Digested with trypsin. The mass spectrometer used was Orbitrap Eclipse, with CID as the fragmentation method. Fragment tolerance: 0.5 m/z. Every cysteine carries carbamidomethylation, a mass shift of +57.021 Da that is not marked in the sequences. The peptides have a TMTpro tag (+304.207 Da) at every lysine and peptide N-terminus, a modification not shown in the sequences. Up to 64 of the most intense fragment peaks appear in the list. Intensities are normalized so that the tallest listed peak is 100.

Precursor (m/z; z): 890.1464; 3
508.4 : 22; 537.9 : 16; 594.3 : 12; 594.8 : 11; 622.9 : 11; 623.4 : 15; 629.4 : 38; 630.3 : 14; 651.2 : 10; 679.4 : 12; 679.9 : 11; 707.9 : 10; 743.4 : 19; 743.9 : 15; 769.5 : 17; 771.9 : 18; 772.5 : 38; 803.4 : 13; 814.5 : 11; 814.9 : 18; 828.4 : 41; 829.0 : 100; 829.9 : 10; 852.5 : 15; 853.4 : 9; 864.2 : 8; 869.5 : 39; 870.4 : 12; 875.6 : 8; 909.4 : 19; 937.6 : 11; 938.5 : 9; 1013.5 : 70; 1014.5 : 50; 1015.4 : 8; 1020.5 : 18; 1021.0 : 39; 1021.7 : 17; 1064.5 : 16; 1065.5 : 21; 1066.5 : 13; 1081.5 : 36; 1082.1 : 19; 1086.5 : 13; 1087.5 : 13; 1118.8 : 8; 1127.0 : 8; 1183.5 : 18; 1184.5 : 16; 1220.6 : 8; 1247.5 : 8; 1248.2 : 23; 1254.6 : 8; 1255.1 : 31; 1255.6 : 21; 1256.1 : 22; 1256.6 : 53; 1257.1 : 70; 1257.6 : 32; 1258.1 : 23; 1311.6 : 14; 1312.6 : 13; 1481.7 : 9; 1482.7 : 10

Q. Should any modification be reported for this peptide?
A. No modifications to list.

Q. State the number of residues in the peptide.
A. 22 residues in total.

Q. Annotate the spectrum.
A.
ion	m/z
y5	629.4
y9	1013.5
y11 +GL	1183.5
y12 +A	1254.6
y13 +G	1311.6
y15 +GL	1481.7
b5	937.6
b6^2 +H	537.9
b7^2 +L	594.3
b8^2 +G	622.9
b9^2 +L	679.4
b10^2 +G	707.9
b11^2 +A	743.4
b12^2 +G	771.9
b13^2 +L	828.4
b17^2	1021.0
b21^2	1247.5
y5+i	630.3
y9+i	1014.5
y11+i	1184.5
y13+i	1312.6
y15+i	1482.7

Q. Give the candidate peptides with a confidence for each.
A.
* DIQLYHLGLGAGLPATDPDELR: secure

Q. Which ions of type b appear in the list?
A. b5, b6, b7, b8, b9, b10, b11, b12, b13, b17 and b21.

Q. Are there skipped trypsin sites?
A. None present.